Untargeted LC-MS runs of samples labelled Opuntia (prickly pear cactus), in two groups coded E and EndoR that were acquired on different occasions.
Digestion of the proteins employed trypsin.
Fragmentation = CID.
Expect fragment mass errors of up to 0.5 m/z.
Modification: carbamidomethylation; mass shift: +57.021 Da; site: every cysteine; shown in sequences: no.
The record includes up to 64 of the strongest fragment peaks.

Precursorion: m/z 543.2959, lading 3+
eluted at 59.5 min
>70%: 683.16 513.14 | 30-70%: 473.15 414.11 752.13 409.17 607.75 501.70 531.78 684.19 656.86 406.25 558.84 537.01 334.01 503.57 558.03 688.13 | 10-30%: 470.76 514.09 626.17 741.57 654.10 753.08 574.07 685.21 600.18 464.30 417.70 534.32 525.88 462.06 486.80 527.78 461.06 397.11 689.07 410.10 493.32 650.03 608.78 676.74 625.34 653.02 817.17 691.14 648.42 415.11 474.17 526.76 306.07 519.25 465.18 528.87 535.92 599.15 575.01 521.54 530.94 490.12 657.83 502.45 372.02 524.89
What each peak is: 414.11 y4, 513.14 y5 +V, 626.17 y6 +I, 683.16 y7 +G, 406.25 y8(2+) +Q, 470.76 y9(2+) +E, 527.78 y10(2+) +N, 691.14 y13(2+) +DVL, 461.06 b4, 574.07 b5 +L, 688.13 b6 +N, 817.17 b7 +E, 409.17 b7(2+), 473.15 b8(2+) +Q, 501.70 b9(2+) +G, 558.03 b10(2+) +I, 607.75 b11(2+) +V, 334.01 a3, 415.11 y4 isotope, 514.09 y5 isotope, 575.01 b5 isotope, 684.19 y7 isotope, 689.07 b6 isotope
Top hit: M(+15.99)VDVLNEQGIVPGIK
Probability correct: 99%
PTMs: oxidation on M1 | Theoretical neutral mass: 1626.8651 Da | Precursor mass error: +0.5 ppm | Backbone bonds with an ion: 9 of 14 | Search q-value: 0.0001 | Order not fixed by the main ion series: M1-V2, D3-V4, P12-K15